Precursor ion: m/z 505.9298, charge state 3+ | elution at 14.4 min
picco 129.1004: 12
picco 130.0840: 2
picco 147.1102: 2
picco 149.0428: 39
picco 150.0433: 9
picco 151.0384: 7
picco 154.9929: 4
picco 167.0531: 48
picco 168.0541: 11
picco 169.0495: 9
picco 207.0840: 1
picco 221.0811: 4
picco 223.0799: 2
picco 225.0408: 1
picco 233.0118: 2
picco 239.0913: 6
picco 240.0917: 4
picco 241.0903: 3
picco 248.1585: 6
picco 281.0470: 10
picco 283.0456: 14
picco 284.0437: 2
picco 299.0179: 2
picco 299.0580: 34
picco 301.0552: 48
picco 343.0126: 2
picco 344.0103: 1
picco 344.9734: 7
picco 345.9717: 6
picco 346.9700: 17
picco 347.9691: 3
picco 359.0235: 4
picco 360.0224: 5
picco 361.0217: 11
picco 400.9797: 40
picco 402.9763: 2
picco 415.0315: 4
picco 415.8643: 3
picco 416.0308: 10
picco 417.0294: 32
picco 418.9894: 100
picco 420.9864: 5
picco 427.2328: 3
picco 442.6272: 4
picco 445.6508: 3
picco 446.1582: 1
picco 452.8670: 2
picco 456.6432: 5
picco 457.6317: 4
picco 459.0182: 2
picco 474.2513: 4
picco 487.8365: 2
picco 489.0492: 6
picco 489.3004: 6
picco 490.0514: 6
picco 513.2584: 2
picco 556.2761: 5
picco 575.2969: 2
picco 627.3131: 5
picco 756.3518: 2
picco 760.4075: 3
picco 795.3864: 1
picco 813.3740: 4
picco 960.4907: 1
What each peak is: y(1)+ (147.1102); y(2)+ (248.1585); y(4)+ (474.2513); y(5)+ (575.2969); y(7)+ (760.4075); y(9)+ (960.4907); b(4)+ (427.2328); b(5)+ (556.2761); b(6)+ (627.3131); b(7)+ (756.3518); b(8)+ (813.3740); y(1)-H2O+ (129.1004); y(1)-NH3+ (130.0840)
Likeliest peptide: RAQAEAEGKTPETK, probability 0.90
Mods: none
Formula: C62H106N20O24
Calculated monoisotopic mass: 1514.7689 Da
Mass error: -0.9 ppm
Cleavages seen: 9 of 13

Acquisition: Sample details: organism: Nicotiana benthamiana. The sample was digested using trypsin. Instrument: Orbitrap Exploris 480, HCD.